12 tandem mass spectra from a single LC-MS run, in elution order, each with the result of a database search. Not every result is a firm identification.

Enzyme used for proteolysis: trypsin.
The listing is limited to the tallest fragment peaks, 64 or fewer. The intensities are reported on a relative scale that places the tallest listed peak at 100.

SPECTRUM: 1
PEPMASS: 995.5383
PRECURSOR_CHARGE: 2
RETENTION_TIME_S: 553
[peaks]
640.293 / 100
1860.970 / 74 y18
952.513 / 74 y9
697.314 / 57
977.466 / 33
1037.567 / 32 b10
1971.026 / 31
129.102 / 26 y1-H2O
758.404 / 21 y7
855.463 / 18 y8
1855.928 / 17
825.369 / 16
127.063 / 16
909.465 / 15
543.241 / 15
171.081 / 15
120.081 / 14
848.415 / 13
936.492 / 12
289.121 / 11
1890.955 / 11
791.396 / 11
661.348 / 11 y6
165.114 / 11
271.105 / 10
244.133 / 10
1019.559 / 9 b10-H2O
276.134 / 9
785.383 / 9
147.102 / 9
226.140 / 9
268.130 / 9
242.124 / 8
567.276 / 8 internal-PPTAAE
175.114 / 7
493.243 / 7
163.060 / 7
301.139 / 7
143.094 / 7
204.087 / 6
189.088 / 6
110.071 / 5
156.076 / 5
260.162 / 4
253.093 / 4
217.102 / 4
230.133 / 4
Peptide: KPPTAAELQTPPPPQSTTK selected as M+1
Conf.: good

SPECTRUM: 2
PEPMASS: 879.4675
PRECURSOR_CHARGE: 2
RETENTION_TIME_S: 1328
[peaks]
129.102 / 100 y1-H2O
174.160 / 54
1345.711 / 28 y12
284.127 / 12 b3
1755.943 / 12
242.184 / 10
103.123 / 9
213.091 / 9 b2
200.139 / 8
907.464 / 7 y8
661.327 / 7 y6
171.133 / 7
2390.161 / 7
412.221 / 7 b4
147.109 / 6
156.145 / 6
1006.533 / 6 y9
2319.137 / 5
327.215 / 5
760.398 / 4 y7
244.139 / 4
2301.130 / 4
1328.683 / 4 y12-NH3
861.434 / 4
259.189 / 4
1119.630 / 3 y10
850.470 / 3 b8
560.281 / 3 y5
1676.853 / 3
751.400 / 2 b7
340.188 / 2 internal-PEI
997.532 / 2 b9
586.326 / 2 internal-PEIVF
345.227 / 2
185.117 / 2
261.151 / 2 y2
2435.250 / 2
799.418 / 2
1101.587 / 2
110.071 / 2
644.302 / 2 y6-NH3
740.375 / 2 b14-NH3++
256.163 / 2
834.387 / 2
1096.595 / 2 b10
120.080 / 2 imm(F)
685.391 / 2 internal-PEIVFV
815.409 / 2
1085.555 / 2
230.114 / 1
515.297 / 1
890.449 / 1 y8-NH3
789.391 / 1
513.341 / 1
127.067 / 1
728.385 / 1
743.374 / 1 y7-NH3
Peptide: PDAKPEIVFVTGNQNK selected as M+1
Conf.: firm

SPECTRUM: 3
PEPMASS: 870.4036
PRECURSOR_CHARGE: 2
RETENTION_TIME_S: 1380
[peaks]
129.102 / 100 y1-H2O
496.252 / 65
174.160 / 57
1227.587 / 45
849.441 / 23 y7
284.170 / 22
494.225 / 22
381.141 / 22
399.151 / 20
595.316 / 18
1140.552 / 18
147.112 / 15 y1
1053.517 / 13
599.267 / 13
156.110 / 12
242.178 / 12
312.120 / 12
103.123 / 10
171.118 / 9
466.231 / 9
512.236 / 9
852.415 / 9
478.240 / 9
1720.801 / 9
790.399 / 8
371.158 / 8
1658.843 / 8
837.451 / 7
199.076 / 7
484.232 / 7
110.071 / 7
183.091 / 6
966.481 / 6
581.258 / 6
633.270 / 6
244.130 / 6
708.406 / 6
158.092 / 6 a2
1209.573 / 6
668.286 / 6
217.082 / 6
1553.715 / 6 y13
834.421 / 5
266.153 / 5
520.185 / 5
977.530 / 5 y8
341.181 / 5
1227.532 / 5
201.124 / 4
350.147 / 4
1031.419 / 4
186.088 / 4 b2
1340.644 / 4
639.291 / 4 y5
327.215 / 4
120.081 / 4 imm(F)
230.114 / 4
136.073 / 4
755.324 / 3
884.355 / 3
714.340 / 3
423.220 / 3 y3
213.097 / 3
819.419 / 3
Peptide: NASDNEMKPLTDFEK selected as M+1
Conf.: fair

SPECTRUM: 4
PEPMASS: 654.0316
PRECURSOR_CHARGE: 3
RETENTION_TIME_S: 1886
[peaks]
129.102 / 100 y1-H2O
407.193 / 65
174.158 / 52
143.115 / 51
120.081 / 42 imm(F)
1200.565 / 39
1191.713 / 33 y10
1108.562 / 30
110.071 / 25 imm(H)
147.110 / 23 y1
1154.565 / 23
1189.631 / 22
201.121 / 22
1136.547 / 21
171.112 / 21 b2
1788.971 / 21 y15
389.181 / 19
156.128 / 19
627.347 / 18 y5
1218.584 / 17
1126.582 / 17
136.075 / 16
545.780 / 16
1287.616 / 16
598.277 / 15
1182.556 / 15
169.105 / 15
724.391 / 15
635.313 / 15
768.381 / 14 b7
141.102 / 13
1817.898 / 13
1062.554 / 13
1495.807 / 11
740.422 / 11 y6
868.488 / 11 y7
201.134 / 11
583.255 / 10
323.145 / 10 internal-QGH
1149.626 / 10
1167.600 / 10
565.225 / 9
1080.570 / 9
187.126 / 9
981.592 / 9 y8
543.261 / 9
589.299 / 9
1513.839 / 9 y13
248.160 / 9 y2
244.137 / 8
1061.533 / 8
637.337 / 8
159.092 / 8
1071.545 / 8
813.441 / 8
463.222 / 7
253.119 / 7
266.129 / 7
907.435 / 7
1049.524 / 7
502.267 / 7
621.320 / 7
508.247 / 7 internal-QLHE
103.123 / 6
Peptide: AVFQGHQPLLQLHEITK selected as M+1
Conf.: firm

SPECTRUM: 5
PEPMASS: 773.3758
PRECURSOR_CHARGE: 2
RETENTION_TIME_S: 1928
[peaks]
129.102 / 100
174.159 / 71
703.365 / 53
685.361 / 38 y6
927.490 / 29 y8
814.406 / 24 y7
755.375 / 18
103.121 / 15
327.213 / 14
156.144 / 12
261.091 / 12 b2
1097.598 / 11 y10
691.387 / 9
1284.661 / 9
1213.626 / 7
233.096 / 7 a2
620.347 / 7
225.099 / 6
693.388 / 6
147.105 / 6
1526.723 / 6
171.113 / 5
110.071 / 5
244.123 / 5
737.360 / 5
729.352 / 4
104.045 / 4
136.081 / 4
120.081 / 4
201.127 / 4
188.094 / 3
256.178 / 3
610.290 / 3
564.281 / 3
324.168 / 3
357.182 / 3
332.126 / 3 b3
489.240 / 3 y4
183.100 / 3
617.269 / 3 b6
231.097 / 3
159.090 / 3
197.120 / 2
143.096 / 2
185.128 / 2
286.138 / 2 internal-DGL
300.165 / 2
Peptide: MEADGLIEPVAQDR selected as M+2
Conf.: firm

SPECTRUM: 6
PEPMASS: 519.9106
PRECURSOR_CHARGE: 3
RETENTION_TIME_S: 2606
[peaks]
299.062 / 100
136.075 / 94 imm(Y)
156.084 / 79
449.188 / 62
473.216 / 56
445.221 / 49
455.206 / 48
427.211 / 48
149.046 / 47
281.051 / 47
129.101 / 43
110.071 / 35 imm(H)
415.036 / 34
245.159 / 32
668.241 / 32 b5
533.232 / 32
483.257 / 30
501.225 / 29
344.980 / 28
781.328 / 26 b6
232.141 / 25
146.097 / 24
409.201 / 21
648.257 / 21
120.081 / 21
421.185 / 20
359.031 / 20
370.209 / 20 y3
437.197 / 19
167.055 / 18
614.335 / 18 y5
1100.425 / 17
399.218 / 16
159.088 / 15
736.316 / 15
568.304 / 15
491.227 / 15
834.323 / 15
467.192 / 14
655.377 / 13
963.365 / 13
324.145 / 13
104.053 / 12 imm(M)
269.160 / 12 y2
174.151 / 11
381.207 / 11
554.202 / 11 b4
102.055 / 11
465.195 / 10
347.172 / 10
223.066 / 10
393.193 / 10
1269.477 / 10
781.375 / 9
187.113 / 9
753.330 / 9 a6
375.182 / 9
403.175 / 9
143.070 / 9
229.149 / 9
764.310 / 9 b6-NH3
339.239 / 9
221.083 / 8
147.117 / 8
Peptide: WDHDNIYMITIH
Conf.: good

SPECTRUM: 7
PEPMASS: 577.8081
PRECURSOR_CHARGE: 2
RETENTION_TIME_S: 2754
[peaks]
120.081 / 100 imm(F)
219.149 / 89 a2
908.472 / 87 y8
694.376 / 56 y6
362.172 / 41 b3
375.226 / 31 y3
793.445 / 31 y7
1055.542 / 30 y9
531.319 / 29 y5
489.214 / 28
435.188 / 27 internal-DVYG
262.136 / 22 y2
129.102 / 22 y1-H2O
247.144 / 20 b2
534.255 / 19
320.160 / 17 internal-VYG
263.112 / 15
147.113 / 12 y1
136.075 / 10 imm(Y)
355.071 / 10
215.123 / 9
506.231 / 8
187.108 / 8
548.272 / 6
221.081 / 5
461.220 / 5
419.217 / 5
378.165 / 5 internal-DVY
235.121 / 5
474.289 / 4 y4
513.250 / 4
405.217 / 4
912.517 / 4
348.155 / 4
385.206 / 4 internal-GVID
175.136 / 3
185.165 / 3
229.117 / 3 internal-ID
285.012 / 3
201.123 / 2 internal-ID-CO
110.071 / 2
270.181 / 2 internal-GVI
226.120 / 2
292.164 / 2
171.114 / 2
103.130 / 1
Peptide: VFDVYGVIDK
Conf.: firm

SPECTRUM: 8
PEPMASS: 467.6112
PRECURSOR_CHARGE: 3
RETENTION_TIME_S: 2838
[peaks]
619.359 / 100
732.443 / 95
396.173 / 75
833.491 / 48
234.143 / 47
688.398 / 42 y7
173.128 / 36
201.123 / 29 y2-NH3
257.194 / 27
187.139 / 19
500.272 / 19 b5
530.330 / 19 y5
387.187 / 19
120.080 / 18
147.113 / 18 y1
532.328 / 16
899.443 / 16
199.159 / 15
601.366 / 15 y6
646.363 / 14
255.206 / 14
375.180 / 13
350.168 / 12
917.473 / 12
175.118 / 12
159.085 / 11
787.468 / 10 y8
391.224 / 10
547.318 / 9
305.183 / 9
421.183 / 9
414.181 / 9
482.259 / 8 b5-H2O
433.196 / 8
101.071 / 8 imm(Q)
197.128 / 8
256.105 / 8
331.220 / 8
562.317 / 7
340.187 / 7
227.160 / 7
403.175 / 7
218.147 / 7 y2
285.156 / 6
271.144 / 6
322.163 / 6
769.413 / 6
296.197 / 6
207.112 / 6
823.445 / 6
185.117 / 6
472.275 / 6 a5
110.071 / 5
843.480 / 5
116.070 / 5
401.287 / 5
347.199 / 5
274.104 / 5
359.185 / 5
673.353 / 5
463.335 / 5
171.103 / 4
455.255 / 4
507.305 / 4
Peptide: ILDSALVSAAQLAK selected as M+1
Conf.: firm

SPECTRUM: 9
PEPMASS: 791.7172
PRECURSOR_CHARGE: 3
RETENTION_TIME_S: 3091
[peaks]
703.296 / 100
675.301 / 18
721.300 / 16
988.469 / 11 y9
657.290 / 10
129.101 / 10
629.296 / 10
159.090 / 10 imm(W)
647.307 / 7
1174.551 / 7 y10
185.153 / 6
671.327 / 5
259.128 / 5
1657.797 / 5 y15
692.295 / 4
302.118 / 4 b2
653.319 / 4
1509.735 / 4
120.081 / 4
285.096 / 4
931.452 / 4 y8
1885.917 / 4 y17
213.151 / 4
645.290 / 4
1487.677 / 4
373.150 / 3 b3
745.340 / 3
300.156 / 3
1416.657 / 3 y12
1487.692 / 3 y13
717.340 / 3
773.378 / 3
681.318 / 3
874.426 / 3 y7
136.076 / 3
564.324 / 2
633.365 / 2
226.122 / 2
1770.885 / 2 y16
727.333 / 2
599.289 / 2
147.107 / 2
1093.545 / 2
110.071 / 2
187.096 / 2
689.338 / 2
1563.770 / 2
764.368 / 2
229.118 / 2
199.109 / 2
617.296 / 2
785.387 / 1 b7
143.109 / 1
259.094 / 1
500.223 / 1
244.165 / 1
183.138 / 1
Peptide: WDALDIAVANQWGGPESEEKR selected as M+2
Conf.: firm

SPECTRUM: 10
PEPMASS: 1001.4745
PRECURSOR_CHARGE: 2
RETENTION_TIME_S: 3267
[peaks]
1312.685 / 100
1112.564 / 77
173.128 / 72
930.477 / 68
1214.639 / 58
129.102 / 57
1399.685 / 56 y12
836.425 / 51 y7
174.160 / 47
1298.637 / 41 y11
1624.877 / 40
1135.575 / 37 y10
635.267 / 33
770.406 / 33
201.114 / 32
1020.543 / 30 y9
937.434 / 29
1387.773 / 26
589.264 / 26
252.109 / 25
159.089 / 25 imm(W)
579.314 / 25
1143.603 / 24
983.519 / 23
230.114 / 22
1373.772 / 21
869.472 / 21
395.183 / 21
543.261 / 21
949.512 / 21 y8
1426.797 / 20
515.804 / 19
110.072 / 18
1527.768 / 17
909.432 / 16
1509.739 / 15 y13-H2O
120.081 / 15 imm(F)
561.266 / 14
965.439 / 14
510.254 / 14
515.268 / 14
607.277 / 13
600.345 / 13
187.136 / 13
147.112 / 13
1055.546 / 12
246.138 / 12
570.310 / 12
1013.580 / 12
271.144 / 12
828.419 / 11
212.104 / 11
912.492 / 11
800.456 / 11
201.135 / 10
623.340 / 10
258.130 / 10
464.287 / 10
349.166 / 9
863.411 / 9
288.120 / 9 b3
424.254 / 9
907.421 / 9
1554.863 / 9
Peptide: AESWQTYDAISQDFIAR selected as M+1
Conf.: firm

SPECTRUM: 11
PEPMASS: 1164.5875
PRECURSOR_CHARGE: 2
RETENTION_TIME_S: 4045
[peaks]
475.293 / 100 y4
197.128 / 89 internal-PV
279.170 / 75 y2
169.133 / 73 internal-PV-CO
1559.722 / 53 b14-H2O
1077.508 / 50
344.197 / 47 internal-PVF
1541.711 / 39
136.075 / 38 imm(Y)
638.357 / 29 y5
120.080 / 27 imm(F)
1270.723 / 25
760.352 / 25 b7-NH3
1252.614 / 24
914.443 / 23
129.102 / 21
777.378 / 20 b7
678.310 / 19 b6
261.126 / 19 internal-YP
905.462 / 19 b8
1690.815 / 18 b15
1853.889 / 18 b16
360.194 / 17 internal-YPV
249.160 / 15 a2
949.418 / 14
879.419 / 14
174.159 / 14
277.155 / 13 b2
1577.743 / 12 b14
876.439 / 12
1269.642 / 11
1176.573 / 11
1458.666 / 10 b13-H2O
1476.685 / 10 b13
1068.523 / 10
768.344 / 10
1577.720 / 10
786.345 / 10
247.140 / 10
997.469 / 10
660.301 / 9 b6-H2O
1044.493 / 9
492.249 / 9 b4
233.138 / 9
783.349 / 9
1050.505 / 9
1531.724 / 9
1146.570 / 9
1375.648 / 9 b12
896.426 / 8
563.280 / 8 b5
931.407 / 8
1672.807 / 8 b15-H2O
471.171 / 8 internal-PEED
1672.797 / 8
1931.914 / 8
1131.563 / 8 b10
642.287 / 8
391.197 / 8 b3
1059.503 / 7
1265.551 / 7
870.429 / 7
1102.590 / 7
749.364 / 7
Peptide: YLNTADVKPEEDTTLYPVFL
Conf.: firm

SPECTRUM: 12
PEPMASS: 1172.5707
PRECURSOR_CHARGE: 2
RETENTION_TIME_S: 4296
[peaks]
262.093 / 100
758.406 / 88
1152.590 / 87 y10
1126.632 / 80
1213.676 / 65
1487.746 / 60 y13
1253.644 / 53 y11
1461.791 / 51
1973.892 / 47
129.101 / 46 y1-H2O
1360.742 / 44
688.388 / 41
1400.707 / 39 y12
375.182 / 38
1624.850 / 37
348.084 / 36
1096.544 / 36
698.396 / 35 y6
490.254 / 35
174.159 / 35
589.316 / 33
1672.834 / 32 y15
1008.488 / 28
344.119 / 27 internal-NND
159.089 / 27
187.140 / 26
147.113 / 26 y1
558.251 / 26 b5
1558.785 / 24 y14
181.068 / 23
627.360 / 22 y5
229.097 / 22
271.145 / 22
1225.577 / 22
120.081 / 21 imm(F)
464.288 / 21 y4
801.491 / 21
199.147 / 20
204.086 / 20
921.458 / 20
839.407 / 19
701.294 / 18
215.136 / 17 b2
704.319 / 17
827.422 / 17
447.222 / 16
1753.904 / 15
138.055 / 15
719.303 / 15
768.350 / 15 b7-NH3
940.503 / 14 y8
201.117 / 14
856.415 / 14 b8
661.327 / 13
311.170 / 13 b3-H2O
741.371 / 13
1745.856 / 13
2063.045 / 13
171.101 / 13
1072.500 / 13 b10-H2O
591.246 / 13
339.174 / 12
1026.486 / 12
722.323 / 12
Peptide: TINNDLNASFTPDEIAYGFLK selected as M+1
Conf.: good